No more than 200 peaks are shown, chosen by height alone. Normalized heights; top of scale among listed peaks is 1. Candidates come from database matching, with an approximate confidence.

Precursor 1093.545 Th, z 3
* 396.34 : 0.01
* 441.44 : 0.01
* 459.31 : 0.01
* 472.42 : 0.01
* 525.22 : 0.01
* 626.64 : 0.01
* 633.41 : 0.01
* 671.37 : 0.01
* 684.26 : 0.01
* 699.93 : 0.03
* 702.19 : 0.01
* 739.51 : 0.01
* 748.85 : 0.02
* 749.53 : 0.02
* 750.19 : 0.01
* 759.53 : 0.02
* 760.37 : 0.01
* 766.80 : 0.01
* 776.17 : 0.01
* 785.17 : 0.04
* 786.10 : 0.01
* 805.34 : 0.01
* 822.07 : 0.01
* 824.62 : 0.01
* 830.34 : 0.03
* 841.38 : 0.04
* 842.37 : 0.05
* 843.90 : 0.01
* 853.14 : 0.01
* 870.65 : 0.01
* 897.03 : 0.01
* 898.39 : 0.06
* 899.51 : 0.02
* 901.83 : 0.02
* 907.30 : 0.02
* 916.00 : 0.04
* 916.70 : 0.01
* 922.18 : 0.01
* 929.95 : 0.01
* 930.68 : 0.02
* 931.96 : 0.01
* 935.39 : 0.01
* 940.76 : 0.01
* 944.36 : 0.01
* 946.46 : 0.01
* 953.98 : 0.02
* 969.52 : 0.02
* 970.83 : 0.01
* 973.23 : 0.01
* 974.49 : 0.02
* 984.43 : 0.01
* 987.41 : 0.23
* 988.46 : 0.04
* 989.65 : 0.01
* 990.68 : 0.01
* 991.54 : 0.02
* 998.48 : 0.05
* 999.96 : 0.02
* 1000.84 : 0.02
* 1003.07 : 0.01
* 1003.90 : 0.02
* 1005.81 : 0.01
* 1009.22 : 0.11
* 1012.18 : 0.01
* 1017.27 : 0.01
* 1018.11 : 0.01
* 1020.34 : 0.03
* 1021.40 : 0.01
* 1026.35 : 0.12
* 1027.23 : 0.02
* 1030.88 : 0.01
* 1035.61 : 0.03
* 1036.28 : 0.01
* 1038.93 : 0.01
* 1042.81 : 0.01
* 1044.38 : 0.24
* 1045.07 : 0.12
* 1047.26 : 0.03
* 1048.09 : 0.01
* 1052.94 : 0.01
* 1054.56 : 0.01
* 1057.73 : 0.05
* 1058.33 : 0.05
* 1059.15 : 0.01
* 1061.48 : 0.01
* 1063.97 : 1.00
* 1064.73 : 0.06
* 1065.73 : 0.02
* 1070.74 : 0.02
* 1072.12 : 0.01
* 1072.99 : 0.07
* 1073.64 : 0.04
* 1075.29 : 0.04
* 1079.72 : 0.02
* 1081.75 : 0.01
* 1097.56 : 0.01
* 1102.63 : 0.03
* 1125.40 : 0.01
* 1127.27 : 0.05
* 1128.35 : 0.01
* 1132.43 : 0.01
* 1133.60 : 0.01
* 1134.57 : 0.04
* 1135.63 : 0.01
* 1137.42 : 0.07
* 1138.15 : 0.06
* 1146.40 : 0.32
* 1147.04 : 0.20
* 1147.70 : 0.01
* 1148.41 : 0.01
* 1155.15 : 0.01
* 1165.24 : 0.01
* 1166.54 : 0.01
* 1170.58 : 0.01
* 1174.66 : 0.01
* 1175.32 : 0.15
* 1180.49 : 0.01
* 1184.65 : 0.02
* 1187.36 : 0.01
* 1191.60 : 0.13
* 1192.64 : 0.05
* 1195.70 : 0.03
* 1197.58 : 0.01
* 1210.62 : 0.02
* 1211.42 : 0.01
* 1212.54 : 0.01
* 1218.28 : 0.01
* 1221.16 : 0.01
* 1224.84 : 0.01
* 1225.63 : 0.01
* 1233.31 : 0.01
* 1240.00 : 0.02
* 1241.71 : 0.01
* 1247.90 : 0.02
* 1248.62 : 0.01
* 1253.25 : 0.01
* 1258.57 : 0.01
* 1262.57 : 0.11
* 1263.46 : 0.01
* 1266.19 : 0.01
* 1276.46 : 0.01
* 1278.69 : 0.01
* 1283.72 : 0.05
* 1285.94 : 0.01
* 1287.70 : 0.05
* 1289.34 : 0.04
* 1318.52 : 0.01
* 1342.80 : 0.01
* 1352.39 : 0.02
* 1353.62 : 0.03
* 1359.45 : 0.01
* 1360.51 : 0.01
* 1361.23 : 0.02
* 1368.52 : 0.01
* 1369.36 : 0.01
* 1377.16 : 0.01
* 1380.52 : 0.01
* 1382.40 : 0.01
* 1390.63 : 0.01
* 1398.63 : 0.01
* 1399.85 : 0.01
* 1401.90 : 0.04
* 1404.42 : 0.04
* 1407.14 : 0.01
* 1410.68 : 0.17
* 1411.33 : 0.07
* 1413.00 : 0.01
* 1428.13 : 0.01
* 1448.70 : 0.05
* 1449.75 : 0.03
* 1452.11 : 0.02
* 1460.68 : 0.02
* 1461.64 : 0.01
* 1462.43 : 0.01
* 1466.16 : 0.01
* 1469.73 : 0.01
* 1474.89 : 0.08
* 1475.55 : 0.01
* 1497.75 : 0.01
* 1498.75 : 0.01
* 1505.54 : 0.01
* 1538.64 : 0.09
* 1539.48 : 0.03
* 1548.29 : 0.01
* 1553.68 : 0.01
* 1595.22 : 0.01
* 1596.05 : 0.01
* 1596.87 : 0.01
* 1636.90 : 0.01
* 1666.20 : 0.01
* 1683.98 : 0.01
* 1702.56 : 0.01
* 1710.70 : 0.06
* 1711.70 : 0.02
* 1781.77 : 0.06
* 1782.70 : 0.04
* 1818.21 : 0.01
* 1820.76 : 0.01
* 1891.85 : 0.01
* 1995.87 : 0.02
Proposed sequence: ATGELTEKPVASVDVADFGEAGFGPQFVQQIA
Confidence in the match: 0.99
Also possible: none found
Formula: C147H224N36O49
Cleavages seen: 20 of 31
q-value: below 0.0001
Protein match: 6-phosphogluconolactonase like protein (HYQ45_004681, A0A8I2ZSI1)
Residues: 374-405
Organism: Verticillium longisporum
Observed mass: 3277.613 Da
Residues whose order the peaks leave open: A1-L5, P9-V10, A11-V13, G19-E20, P25-Q26, F27-V28, I31-A32
Fragment assignments: 699.93 b14^2, 830.34 b8, 842.37 b17^2, 916.00 b18^2, 987.41 y9, 988.46 y9+i, 999.96 b20-H2O^2, 1009.22 b20^2, 1026.35 b10, 1027.23 b10+i, 1035.61 b21-H2O^2, 1044.38 b21^2, 1063.97 b22-H2O^2, 1072.99 b22^2, 1134.57 y10, 1135.63 y10+i, 1146.40 b23^2, 1175.32 b24^2, 1191.60 y11, 1192.64 y11+i, 1262.57 y12, 1263.46 y12+i, 1283.72 b13, 1287.70 b26^2, 1289.34 y25^2, 1353.62 y26^2, 1404.42 y27^2, 1410.68 b28^2, 1448.70 y14, 1449.75 y14+i, 1474.89 b29^2, 1538.64 b30^2, 1710.70 y16, 1711.70 y16+i, 1781.77 y17, 1782.70 y17+i

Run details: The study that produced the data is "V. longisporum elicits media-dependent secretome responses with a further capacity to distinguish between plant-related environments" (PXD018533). This one is from Verticillium longisporum. Experimental condition: strain: Vl43; material: culture supernatant (exoproteome); medium: simulated xylem medium; time: 4 days in test medium after 4 days pre-culture. The sample was digested using trypsin. Instrument: LTQ Orbitrap Velos, CID. MS2 resolution: low (0.5 m/z tolerance).